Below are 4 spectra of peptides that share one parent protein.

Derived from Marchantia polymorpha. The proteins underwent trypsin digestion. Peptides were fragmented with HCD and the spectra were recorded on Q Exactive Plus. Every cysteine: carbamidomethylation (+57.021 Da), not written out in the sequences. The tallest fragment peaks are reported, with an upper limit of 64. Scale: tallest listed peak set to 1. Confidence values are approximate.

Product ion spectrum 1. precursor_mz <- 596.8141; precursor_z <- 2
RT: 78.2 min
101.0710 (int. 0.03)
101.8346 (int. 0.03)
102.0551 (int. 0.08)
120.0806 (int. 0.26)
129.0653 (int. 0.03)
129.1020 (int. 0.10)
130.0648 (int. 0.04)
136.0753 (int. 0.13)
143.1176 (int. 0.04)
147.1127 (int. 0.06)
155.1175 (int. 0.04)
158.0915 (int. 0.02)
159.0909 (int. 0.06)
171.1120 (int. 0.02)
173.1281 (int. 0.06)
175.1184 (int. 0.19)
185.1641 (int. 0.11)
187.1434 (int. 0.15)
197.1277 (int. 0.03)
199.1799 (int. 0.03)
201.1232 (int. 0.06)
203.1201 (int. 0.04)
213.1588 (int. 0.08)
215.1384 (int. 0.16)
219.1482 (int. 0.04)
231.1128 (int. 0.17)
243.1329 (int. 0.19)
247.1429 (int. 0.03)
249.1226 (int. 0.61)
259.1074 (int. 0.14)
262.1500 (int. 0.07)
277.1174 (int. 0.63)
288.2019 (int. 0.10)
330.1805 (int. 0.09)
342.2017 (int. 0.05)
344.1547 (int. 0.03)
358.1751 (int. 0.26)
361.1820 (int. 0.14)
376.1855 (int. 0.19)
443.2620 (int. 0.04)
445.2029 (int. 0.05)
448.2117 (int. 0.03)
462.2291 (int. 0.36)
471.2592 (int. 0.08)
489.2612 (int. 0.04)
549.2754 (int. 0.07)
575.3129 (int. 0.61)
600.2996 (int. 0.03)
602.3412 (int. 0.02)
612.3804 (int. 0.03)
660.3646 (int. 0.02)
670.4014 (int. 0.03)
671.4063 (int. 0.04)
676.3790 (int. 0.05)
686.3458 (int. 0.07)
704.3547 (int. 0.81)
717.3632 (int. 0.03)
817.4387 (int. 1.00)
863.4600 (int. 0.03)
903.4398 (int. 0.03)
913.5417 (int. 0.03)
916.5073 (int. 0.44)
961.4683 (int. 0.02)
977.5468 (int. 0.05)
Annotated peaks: 102.0551 a1 | 120.0806 Imm-F | 158.0915 y1-NH3 | 175.1184 y1 | 185.1641 internal VL-CO | 187.1434 internal IT-CO | 197.1277 internal IT-H2O | 213.1588 internal VL | 215.1384 internal IT | 219.1482 internal FV-CO | 243.1329 internal LE | 247.1429 internal FV | 249.1226 a2 | 259.1074 b2-H2O | 277.1174 b2 | 342.2017 internal VLE | 344.1547 y3-NH3 | 358.1751 b3-H2O | 361.1820 y3 | 376.1855 b3 | 445.2029 y4-NH3 | 462.2291 y4 | 471.2592 b4-H2O | 575.3129 y5 | 600.2996 b5-H2O | 686.3458 y6-H2O | 704.3547 y6 | 817.4387 y7 | 916.5073 y8
What it could be: {"EFVLEITGER": 0.99}

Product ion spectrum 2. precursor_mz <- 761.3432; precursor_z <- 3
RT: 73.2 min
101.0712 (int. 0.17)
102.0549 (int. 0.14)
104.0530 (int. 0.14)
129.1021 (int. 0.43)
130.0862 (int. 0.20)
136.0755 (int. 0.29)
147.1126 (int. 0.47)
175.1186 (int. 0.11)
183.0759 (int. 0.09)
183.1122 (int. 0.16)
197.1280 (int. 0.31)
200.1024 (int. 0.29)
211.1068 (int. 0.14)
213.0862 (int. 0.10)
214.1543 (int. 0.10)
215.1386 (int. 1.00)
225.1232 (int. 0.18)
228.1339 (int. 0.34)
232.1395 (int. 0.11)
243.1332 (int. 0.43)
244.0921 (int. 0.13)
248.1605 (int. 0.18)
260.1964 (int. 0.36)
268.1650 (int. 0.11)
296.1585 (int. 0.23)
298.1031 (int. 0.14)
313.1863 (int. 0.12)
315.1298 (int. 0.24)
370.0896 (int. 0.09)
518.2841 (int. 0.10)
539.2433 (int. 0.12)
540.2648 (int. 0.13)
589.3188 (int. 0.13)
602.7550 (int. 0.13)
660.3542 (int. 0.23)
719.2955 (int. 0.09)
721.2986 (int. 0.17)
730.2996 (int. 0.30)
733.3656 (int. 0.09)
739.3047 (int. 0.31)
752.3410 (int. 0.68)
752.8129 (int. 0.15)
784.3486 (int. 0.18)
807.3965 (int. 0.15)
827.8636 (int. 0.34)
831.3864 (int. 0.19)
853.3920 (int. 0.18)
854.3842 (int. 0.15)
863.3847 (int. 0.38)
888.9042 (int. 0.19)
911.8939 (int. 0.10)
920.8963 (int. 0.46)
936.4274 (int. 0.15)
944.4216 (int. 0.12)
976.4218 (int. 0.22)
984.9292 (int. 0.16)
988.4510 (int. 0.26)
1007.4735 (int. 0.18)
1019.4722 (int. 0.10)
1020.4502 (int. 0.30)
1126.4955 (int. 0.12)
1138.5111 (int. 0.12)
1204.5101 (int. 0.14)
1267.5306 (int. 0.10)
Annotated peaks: 101.0712 Imm-Q | 102.0549 a1 | 104.0530 Imm-M | 129.1021 y1-H2O | 130.0862 y1-NH3 | 147.1126 y1 | 200.1024 internal AQ | 215.1386 a2 | 225.1232 b2-H2O | 243.1332 b2 | 244.0921 internal QD | 260.1964 y2 | 296.1585 b3-H2O | 313.1863 internal LAQ | 315.1298 internal AQD | 518.2841 y4 | 539.2433 b5-H2O | 589.3188 y5 | 660.3542 y6 | 784.3486 y14^2 | 807.3965 y7 | 827.8636 y15^2 | 831.3864 y16-CH4SO^2 | 854.3842 y16-H2O^2 | 863.3847 y16^2 | 888.9042 y17-CH4SO^2 | 911.8939 y17-H2O^2 | 920.8963 y17^2 | 936.4274 y8 | 976.4218 y18-NH3^2 | 984.9292 y18^2 | 988.4510 y19-CH4SO^2 | 1007.4735 y9 | 1020.4502 y19^2 | 1126.4955 b11-H2O | 1138.5111 y10 | 1267.5306 y11
What it could be: {"ELAQDASGDKEMAEM[Oxidation]AAEEIK": 0.99}

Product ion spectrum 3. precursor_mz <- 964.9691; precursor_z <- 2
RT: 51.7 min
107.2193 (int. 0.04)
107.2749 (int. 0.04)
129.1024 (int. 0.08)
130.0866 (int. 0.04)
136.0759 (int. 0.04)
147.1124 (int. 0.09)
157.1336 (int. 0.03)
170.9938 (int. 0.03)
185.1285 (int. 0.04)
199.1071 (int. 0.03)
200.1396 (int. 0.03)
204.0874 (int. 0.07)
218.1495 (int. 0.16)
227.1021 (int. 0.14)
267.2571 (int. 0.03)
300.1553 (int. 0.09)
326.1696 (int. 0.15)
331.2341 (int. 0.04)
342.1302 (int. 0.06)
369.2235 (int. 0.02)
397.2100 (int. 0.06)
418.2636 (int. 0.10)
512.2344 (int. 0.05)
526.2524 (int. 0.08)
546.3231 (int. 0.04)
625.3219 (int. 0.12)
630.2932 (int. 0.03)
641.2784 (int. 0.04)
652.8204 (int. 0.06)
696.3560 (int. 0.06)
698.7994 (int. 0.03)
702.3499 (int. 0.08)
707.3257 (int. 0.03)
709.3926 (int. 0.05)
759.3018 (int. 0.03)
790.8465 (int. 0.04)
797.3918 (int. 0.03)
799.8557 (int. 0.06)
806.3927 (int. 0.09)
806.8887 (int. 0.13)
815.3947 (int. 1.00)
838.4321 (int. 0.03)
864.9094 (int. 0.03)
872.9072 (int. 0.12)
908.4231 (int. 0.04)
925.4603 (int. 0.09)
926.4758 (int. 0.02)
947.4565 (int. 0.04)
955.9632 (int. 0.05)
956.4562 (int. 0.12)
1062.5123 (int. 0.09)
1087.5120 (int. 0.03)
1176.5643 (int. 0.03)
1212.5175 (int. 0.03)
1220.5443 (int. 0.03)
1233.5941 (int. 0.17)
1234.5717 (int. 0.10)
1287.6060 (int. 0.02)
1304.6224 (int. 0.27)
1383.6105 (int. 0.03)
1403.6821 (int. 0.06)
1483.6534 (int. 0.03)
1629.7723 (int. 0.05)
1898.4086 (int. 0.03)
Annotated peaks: 129.1024 y1-H2O | 130.0866 y1-NH3 | 136.0759 Imm-Y | 147.1124 y1 | 157.1336 a2 | 185.1285 b2 | 199.1071 internal PE-CO | 200.1396 y2-H2O | 218.1495 y2 | 227.1021 internal PE | 300.1553 b3 | 326.1696 internal PEV | 331.2341 y3 | 342.1302 internal DPE | 397.2100 b4 | 418.2636 y4 | 526.2524 b5 | 546.3231 y5 | 625.3219 b6 | 652.8204 y12^2 | 696.3560 b7 | 702.3499 y13^2 | 709.3926 y6 | 790.8465 b15-H2O^2 | 799.8557 b15^2 | 806.3927 y15-H2O^2 | 806.8887 y15-NH3^2 | 815.3947 y15^2 | 838.4321 y7 | 872.9072 y16^2 | 908.4231 y17^2 | 925.4603 y8 | 955.9632 p-H2O^2 | 956.4562 p-NH3^2 | 1062.5123 y9 | 1176.5643 y10 | 1220.5443 b12 | 1233.5941 y11 | 1287.6060 y12-NH3 | 1304.6224 y12 | 1383.6105 b13 | 1403.6821 y13 | 1629.7723 y15
What it could be: {"LADPEVAGNHSEYQSLAK": 0.99}

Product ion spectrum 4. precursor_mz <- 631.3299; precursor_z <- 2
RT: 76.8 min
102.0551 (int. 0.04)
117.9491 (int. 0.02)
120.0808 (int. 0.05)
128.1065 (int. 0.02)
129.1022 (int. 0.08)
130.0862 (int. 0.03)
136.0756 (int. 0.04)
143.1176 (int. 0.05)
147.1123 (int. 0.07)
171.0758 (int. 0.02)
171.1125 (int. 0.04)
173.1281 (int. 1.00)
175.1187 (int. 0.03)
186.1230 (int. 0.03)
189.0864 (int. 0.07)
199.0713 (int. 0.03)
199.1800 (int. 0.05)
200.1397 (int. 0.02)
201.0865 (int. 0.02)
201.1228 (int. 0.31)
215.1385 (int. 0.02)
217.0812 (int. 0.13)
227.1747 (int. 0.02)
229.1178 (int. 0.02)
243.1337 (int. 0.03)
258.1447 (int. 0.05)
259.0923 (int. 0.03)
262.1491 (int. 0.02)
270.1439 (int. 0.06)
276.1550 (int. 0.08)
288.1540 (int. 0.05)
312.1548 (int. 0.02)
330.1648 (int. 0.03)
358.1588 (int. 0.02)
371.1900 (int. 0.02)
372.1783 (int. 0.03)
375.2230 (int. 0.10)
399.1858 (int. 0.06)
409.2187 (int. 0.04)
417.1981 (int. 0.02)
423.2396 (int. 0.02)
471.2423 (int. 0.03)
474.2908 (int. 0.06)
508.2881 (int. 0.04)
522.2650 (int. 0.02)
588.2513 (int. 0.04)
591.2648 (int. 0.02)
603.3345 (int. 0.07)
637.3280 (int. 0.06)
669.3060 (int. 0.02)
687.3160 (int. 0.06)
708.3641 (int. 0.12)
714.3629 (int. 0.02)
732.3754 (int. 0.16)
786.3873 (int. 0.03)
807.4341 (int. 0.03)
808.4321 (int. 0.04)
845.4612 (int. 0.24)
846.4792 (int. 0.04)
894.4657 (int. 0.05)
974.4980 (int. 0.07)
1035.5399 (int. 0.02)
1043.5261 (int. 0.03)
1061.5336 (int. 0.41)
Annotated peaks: 102.0551 Imm-E | 129.1022 y1-H2O | 130.0862 y1-NH3 | 147.1123 y1 | 173.1281 a2 | 189.0864 internal SE-CO | 199.0713 internal SE-H2O | 201.1228 b2 | 215.1385 internal EL-CO | 217.0812 internal SE | 229.1178 internal EV | 243.1337 internal EL | 258.1447 y2-H2O | 259.0923 internal EE | 270.1439 b3-H2O | 276.1550 y2 | 288.1540 b3 | 312.1548 internal LSE-H2O | 330.1648 internal LSE | 358.1588 internal EEV | 372.1783 internal ELE | 375.2230 y3 | 399.1858 b4-H2O | 417.1981 b4 | 471.2423 internal LEEV | 474.2908 y4 | 522.2650 y9-H2O^2 | 603.3345 y5 | 714.3629 y6-H2O | 732.3754 y6 | 845.4612 y7 | 974.4980 y8 | 1043.5261 y9-H2O | 1061.5336 y9
What it could be: {"SLSELEEVVEK": 0.99}

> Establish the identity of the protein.
Prokaryotic-type class I peptide chain release factors domain-containing protein (AXG93_2931s1460, A0A176VWX4).

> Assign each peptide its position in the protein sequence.
LADPEVAGNHSEYQSLAK (96-113), SLSELEEVVEK (114-124), ELAQDASGDKEMAEMAAEEIK (140-160), EFVLEITGER (238-247).

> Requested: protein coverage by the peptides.
60 of 440 residues, which is 14%.